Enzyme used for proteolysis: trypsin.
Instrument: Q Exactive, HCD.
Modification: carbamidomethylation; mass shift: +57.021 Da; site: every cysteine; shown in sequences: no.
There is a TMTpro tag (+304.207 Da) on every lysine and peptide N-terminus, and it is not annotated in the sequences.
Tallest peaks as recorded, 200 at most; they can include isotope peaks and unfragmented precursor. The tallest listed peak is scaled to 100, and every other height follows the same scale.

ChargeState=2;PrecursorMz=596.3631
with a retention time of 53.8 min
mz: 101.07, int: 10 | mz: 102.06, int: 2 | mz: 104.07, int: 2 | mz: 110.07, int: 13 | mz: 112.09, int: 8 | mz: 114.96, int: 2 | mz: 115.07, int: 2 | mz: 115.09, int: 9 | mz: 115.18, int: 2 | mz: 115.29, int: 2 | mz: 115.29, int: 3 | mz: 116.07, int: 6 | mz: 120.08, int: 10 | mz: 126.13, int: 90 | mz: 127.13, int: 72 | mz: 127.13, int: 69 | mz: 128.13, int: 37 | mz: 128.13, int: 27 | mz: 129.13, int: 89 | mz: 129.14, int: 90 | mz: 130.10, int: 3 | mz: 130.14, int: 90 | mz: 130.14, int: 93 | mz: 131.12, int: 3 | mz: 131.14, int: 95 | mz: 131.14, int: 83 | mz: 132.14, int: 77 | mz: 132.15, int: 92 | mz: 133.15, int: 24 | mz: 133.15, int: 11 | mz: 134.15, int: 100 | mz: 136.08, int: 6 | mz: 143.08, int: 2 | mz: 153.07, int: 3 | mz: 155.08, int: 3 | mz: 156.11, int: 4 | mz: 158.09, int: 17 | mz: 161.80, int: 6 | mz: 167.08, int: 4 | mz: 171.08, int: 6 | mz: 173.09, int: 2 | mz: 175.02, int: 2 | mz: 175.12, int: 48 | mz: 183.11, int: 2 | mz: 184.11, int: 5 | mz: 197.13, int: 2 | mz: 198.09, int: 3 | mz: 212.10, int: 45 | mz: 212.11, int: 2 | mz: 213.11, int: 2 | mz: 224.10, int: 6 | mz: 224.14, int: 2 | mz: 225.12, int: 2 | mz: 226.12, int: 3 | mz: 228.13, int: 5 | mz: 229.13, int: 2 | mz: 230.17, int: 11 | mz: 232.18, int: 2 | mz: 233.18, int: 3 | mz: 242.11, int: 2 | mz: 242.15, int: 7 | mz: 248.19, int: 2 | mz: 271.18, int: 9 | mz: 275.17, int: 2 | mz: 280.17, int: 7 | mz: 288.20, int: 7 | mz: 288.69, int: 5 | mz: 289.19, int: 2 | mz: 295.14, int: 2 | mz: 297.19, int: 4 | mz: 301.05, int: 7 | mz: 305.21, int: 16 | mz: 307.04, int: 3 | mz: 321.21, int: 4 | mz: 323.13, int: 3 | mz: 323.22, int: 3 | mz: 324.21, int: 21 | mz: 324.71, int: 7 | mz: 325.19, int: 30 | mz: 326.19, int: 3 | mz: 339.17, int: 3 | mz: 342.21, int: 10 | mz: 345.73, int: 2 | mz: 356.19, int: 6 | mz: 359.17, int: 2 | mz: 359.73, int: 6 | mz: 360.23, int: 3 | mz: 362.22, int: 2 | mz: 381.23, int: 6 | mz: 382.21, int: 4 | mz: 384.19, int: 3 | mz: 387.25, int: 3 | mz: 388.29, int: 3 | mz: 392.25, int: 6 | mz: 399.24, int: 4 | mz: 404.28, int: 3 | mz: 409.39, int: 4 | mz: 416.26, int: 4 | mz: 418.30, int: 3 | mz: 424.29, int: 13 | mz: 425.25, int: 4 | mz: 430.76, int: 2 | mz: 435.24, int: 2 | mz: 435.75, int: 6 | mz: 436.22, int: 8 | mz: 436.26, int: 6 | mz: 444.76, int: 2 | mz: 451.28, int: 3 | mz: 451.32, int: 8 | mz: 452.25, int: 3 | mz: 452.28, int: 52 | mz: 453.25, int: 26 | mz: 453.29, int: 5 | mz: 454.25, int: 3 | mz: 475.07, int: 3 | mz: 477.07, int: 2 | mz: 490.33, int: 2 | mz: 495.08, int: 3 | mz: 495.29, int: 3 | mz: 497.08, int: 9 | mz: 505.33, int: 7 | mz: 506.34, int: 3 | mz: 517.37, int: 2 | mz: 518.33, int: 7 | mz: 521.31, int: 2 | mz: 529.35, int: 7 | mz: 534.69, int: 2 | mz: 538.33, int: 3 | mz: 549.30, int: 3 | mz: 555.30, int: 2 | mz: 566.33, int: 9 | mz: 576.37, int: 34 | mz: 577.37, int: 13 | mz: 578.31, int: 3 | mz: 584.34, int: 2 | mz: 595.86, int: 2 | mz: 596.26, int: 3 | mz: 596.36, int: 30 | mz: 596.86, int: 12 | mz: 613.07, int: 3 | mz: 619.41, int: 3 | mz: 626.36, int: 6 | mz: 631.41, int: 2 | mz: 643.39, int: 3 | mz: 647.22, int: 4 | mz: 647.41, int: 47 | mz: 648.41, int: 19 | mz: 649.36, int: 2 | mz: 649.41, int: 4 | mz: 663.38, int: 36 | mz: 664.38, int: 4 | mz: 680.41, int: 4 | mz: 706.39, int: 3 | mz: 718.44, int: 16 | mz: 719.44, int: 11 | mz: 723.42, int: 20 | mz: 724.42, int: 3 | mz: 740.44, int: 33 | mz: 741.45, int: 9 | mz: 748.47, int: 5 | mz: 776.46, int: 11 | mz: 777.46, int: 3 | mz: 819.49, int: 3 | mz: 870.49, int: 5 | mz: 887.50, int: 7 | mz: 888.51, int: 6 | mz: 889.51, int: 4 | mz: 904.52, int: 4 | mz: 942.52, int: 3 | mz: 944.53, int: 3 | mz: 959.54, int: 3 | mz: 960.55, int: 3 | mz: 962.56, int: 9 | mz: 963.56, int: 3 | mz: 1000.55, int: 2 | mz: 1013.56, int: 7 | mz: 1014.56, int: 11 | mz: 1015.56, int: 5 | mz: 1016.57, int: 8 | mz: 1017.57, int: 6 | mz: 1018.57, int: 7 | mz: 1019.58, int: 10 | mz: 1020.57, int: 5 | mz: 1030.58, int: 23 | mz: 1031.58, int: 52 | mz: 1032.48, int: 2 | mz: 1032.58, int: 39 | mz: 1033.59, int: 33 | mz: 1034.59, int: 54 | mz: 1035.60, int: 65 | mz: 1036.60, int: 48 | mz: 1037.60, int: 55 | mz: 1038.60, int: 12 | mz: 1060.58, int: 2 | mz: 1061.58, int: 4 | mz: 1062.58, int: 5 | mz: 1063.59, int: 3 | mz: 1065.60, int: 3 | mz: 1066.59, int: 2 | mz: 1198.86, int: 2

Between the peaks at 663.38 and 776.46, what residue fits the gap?
The gap amounts to 113.08; the matching residue is leucine or isoleucine (L/I) at residue mass 113.08.

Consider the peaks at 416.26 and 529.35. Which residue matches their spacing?
The residue matching the gap of 113.09 is leucine or isoleucine (L/I), residue mass 113.08.

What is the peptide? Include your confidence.
FPNLQLR
Certainty: confident

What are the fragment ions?
101.07 imm(Q), 112.09 imm(R-NH3), 120.08 imm(F), 126.13 reporter, 127.13 reporter, 127.13 reporter, 128.13 reporter, 128.13 reporter, 129.13 reporter, 129.14 reporter, 130.14 reporter, 130.14 reporter, 131.14 reporter, 131.14 reporter, 132.14 reporter, 132.15 reporter, 133.15 reporter, 133.15 reporter, 134.15 reporter, 158.09 y1-NH3, 175.12 y1, 271.18 y2-NH3, 288.20 y2, 305.21 cleaved tag, 325.19 int. PNL, 326.19 int. PNL iso1, 356.19 int. NLQ, 399.24 y3-NH3, 416.26 y3, 424.29 a1, 452.28 b1, 453.25 int. PNLQ, 453.29 b1 iso1, 454.25 int. PNLQ iso1, 529.35 y4, 566.33 int. PNLQL, 596.36 precursor 2+, 596.86 precursor 2+ iso1, 626.36 y5-NH3, 643.39 y5, 663.38 b3, 664.38 b3 iso1, 723.42 y6-NH3, 724.42 y6-NH3 iso1, 740.44 y6, 741.45 y6 iso1, 748.47 a4, 776.46 b4, 777.46 b4 iso1, 904.52 b5

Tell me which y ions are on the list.
y1, y2, y3, y4, y5 and y6.

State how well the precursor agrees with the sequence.
The m/z calculates to 596.3621, so the error is +1.7 ppm.

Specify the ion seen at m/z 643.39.
Ion y5 is the peak at m/z 643.39: the last 5 residues (NLQLR), charge 1+.

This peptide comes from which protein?
Pumilio homolog 2 (PUM2, Q8TB72), residues 719 to 725.